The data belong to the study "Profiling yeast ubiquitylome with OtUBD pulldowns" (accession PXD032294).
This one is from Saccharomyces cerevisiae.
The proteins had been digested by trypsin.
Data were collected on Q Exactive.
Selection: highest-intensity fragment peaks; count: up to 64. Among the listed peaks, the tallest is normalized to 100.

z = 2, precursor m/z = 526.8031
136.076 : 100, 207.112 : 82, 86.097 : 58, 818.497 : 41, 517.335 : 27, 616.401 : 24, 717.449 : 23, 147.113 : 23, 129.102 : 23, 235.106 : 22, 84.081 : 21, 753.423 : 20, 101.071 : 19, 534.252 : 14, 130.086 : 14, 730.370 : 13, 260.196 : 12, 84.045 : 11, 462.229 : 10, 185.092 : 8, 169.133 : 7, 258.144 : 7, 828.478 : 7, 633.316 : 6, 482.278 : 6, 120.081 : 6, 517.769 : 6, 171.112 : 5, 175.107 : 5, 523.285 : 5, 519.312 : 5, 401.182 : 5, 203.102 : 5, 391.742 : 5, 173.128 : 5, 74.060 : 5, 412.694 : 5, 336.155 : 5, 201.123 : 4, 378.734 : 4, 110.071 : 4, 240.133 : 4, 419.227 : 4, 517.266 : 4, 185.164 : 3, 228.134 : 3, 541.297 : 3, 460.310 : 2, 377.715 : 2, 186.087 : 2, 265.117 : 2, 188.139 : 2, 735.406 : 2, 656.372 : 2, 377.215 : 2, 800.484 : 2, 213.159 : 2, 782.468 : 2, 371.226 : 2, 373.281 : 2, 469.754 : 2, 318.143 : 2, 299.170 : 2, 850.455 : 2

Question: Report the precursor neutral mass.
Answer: The calculation (m/z − 1.00728) × 2 returns 1051.592 Da.

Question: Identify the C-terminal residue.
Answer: Residue: lysine (K).

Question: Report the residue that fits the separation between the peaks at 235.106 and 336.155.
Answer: The peaks are 101.049 apart, matching threonine (T) with residue mass 101.048.

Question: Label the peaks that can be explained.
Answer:
y1: 147.113
y2: 260.196
y3: 373.281
y4: 460.310
y5: 517.335
y6: 616.401
y7: 717.449
y8: 818.497
b2: 235.106
b3: 336.155
y1-H2O: 129.102
y1-NH3: 130.086
y8-H2O: 800.484
y9-H2O(2+): 482.278
b3-H2O: 318.143
a2: 207.112
internal TV-CO: 173.128
internal TT-CO: 175.107
internal TT-H2O: 185.092
internal TV: 201.123
internal TT: 203.102
internal TVG-H2O: 240.133
internal TVG: 258.144
internal YT: 265.117
internal GSIL: 371.226
imm T: 74.060
imm K-NH3: 84.081
imm L/I: 86.097
imm Y: 136.076

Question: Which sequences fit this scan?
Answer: {"AYTTVGSILK": "very high, 99%"}